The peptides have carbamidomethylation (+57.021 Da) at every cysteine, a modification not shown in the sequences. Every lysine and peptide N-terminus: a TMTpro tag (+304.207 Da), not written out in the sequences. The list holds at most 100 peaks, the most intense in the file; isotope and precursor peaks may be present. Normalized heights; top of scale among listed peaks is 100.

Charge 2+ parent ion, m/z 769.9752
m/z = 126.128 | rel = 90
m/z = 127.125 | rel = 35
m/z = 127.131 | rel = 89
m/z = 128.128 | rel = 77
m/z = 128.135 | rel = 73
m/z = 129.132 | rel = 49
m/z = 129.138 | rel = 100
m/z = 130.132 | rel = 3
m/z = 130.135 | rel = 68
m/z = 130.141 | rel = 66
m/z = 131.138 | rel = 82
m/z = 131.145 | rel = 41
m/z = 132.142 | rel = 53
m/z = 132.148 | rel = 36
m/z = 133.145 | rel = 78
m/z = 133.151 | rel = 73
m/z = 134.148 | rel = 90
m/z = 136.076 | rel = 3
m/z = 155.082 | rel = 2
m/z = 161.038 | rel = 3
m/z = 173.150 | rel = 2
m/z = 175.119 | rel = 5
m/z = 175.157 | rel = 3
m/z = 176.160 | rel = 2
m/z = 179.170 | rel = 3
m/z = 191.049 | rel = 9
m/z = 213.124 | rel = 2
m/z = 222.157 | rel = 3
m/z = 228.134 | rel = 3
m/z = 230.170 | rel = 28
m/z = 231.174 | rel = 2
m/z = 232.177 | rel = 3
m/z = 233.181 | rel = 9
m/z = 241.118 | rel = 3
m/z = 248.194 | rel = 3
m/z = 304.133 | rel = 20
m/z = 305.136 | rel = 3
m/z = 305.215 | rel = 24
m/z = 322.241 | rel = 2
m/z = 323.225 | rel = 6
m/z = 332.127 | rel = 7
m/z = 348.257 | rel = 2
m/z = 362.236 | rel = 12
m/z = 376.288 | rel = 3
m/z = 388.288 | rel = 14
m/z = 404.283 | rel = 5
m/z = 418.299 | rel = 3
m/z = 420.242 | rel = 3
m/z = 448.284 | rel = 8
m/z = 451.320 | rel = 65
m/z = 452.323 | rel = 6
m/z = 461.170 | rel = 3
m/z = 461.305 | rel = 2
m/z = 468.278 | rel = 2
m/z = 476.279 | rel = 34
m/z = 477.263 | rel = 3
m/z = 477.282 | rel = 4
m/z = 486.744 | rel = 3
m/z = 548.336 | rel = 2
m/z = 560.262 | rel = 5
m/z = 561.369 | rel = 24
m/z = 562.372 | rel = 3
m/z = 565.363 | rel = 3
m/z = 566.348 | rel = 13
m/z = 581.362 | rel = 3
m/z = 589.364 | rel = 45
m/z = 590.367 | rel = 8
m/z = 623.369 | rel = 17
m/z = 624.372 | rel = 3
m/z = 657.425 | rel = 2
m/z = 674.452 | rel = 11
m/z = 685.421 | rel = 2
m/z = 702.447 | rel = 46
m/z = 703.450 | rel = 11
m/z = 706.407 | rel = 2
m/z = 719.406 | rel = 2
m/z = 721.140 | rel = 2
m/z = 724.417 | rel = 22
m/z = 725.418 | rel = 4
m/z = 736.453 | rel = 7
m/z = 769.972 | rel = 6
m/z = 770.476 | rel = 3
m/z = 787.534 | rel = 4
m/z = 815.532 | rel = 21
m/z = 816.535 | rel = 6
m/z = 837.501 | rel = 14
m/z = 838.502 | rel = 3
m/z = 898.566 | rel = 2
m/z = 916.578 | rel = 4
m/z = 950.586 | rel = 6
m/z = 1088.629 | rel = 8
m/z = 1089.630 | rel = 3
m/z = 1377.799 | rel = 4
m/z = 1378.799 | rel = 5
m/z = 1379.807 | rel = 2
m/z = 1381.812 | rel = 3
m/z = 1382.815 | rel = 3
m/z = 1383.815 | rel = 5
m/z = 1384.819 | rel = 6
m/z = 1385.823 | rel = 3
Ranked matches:
1. GNLLLTGDK - 0.99
PTMs: only the fixed ones; Calculated mass: 1537.9325 Da; Error: +2.2 ppm; Matched intensity: 88%; Bond coverage: 8 of 8; Protein: E3 ubiquitin-protein ligase UBR4 (Ubr4, Q2TL32); Taxon: Rattus norvegicus; Neutral mass: 1537.936 Da
Assigned peaks: 126.128 is reporter | 127.125 is reporter | 127.131 is reporter | 128.128 is reporter | 128.135 is reporter | 129.132 is reporter | 129.138 is reporter | 130.132 is reporter | 130.135 is reporter | 130.141 is reporter | 131.138 is reporter | 131.145 is reporter | 132.142 is reporter | 132.148 is reporter | 133.145 is reporter | 133.151 is reporter | 134.148 is reporter | 228.134 is int NL | 305.215 is cleaved tag | 362.236 is b1+ | 448.284 is a2+ | 451.320 is y1+ | 452.323 is y1+ isotope | 476.279 is b2+ | 477.282 is b2+ isotope | 548.336 is y2-H2O+ | 561.369 is a3+ | 562.372 is a3+ isotope | 566.348 is y2+ | 589.364 is b3+ | 590.367 is b3+ isotope | 623.369 is y3+ | 624.372 is y3+ isotope | 674.452 is a4+ | 685.421 is b4-NH3+ | 702.447 is b4+ | 703.450 is b4+ isotope | 706.407 is y4-H2O+ | 724.417 is y4+ | 725.418 is y4+ isotope | 769.972 is p++ | 770.476 is p++ isotope | 787.534 is a5+ | 815.532 is b5+ | 816.535 is b5+ isotope | 837.501 is y5+ | 838.502 is y5+ isotope | 898.566 is b6-H2O+ | 916.578 is b6+ | 950.586 is y6+ | 1088.629 is b8+ | 1089.630 is b8+ isotope

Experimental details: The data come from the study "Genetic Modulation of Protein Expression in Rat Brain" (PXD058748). The material is from Rattus norvegicus. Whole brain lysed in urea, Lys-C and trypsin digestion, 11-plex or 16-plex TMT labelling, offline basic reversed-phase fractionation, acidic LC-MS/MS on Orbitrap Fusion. Enzyme used for proteolysis: trypsin. Spectra from Orbitrap Fusion, fragmentation method HCD.